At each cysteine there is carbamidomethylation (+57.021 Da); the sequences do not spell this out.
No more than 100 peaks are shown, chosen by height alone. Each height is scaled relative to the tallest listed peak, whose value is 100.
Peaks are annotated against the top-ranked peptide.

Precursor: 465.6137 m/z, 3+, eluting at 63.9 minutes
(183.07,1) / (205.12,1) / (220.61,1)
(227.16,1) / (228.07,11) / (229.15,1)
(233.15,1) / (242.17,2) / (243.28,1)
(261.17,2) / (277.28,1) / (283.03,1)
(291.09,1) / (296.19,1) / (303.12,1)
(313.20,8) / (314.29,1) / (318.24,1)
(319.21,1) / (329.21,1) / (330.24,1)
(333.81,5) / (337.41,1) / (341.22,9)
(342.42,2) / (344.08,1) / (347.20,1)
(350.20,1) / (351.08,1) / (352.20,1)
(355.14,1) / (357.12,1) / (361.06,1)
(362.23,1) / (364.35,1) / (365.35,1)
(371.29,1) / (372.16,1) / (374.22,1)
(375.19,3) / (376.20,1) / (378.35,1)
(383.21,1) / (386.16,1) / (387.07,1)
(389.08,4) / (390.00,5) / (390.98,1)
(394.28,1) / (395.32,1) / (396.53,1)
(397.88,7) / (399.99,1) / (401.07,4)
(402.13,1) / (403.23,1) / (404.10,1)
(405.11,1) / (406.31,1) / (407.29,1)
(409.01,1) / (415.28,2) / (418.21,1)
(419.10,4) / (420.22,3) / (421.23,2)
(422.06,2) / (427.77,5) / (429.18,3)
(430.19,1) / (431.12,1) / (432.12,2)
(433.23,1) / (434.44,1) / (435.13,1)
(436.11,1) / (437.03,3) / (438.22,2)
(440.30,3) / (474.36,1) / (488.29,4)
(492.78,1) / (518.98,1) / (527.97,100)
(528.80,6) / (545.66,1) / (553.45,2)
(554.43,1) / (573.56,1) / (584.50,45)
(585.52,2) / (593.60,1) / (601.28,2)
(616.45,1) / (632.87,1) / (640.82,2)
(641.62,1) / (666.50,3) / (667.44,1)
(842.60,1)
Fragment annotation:
228.07: b3
313.20: a4
333.81: y6^2
341.22: b4
397.88: y7^2
427.77: y11^3
440.30: y4
488.29: b5
527.97: y9^2
584.50: y10^2
601.28: b6
666.50: y6
667.44: y6 M+1
Sequences that fit: {"GGLIFLQLIHAGR": "99%"}
Mods: none
Source protein: Prostaglandin F2alpha synthase (TCDM_00059, V5BT91)
Residues: 97-109
Taxon: Trypanosoma cruzi
Order not fixed by the main ion series: H10-R13

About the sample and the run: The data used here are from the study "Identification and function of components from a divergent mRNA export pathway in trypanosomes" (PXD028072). The sample was taken from Trypanosoma cruzi Dm28c. Conditions of this sample: strain: Dm28c; treatment: pull-down bait TcSub2. enzyme=trypsin. Acquisition was done on LTQ Orbitrap XL ETD. The fragment scans are low resolution (about ±0.5 m/z).